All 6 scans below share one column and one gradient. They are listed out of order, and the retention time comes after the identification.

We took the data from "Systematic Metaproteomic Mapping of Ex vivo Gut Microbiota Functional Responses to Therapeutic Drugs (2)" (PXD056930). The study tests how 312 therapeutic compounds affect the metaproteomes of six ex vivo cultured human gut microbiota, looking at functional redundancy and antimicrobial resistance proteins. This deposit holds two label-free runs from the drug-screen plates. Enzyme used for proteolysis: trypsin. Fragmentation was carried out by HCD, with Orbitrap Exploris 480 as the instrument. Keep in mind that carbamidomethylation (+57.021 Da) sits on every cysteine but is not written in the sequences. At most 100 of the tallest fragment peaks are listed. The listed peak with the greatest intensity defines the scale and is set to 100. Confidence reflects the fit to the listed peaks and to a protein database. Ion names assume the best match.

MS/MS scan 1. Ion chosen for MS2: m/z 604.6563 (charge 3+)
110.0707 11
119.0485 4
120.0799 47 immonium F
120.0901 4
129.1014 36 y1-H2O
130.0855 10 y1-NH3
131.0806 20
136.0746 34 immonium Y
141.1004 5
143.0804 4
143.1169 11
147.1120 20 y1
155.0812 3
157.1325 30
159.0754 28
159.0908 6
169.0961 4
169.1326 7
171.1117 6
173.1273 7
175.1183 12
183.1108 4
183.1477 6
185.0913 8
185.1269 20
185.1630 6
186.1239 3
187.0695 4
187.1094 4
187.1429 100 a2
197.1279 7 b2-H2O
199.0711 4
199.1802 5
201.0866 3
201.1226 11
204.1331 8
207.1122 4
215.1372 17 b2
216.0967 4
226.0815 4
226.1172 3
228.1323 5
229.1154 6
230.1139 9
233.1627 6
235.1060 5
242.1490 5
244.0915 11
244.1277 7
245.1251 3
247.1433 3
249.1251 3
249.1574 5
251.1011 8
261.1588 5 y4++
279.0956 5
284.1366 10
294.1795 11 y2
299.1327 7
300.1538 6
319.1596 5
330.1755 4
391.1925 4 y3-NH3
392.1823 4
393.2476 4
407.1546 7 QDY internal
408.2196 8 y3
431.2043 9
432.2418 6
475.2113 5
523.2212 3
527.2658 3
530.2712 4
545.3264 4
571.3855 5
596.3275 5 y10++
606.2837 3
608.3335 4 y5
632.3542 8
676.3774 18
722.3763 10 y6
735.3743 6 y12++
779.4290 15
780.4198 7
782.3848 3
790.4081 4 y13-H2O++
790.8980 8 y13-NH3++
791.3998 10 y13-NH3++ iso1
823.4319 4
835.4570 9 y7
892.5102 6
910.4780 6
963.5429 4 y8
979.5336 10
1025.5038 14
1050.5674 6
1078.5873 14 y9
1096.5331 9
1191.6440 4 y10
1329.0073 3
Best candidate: TLQDYIDKLNSLNFK (prob. 0.99)
Apparently also in the isolation window: LADSFPWFVK (2+), giving b2 (185.1269); b3 (300.1538); y3 (393.2476); y5 (676.3774); y7 (910.4780); y8 (1025.5038); y9 (1096.5331)
tR = 50.8 min

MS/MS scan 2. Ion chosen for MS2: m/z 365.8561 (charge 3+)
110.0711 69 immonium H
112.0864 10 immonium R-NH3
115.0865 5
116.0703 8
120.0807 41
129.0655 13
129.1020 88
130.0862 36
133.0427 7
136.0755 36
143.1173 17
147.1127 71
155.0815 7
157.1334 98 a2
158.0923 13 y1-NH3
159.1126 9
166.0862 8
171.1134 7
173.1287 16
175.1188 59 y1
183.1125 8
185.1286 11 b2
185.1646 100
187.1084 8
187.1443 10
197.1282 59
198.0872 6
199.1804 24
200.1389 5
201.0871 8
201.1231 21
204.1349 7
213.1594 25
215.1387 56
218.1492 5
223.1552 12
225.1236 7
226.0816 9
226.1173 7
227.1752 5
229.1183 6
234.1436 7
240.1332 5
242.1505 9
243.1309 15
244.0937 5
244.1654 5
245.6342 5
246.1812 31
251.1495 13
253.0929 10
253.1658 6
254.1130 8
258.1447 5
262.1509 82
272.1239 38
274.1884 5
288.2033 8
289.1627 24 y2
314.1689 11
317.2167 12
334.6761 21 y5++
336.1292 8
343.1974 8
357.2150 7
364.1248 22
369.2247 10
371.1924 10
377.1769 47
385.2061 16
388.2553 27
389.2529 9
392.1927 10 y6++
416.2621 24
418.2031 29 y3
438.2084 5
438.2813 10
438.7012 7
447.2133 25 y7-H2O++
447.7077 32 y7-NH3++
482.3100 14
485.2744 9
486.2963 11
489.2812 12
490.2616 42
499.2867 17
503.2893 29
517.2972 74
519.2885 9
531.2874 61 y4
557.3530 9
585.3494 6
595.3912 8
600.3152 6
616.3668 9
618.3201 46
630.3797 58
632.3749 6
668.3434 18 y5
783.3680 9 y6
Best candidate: AIQDHIENR (prob. 0.99)
tR = 12.6 min

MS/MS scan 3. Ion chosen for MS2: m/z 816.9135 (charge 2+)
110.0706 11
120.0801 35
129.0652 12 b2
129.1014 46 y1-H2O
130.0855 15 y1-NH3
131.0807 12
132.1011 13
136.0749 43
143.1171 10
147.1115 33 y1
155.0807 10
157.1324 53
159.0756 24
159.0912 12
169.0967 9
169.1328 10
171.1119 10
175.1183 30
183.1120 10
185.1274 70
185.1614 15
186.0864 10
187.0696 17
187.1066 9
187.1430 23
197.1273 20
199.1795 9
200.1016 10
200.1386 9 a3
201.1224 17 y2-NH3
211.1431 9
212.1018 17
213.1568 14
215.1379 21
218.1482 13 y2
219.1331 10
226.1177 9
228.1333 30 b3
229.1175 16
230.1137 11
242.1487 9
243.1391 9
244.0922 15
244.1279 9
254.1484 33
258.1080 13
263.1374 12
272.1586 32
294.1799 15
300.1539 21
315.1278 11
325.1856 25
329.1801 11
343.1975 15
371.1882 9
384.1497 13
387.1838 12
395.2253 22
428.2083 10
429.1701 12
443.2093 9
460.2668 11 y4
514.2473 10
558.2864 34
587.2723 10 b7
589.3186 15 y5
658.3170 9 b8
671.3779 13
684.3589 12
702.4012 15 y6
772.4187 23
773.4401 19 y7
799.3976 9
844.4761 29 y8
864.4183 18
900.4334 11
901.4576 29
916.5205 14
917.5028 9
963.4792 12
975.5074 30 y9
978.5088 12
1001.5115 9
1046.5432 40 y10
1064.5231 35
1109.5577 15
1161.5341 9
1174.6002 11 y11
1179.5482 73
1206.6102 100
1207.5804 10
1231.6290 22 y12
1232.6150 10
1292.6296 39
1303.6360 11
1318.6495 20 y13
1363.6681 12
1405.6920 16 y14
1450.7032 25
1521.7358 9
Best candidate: AGVSSGQAMAAIEEIAK (prob. 0.99)
tR = 46.1 min

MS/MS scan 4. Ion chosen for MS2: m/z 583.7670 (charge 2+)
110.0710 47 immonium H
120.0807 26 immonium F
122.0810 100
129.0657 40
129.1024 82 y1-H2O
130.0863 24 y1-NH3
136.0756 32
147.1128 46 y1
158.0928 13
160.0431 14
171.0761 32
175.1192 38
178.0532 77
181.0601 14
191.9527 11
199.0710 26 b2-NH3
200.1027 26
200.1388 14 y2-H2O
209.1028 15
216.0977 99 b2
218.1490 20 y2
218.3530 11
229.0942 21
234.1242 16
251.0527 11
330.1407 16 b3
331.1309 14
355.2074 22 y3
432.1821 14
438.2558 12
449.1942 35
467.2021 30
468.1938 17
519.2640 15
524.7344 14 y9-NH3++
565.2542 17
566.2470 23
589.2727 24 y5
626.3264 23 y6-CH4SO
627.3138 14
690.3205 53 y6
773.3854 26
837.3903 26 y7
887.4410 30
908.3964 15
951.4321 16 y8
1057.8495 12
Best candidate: TNNFTSM[Oxidation]HAK (prob. 0.99)
tR = 7.3 min

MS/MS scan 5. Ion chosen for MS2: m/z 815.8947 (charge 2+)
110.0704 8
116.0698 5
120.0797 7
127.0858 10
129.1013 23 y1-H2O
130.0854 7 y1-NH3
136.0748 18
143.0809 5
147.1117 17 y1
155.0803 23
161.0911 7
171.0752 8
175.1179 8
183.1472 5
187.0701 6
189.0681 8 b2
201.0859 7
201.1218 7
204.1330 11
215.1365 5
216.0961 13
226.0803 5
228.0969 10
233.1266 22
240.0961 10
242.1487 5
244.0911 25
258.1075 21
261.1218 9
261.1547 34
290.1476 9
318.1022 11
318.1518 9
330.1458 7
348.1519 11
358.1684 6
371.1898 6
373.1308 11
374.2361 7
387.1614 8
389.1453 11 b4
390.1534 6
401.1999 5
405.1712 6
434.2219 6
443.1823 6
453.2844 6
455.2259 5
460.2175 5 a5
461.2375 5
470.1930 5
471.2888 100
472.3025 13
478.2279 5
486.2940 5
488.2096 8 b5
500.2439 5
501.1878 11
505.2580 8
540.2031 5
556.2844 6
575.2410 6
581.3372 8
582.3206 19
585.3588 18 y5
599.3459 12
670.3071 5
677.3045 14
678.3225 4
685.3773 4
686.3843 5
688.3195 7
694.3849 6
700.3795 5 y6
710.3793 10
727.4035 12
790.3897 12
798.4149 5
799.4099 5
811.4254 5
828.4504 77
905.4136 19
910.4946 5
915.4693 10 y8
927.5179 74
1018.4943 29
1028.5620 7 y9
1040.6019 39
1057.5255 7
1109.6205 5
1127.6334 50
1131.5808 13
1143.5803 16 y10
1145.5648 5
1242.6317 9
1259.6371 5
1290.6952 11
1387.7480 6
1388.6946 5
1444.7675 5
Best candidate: MGEAVDLTNDPELVK (prob. 0.90)
tR = 32.9 min

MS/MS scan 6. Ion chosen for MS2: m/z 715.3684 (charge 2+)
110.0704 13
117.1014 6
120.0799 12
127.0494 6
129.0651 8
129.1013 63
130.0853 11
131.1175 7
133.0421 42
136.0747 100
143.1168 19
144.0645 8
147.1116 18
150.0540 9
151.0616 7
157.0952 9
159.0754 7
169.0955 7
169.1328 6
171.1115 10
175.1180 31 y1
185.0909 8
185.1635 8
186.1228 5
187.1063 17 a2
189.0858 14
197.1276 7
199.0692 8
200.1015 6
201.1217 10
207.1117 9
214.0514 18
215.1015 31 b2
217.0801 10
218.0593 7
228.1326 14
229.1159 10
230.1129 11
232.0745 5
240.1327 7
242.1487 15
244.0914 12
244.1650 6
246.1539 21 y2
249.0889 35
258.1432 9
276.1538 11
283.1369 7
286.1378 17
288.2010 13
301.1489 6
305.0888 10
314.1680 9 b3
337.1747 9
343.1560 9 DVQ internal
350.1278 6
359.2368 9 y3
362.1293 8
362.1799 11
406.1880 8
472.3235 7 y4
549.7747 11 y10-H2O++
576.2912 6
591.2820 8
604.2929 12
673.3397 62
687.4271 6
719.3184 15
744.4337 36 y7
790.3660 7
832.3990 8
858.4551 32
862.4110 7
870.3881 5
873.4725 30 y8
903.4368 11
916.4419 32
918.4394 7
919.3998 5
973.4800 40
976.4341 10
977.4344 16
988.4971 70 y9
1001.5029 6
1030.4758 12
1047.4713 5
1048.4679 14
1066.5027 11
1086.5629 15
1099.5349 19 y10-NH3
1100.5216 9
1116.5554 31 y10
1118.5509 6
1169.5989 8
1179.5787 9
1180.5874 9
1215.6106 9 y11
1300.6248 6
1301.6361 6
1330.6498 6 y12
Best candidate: VDVQDEGSQLIAR (prob. 0.99)
Apparently also in the isolation window: AGICGSCAMM[Oxidation]INGKPGLACR (3+), giving b2 (129.0651); b3 (242.1487); y5 (576.2912); y6 (673.3397); y8 (858.4551)
tR = 27.4 min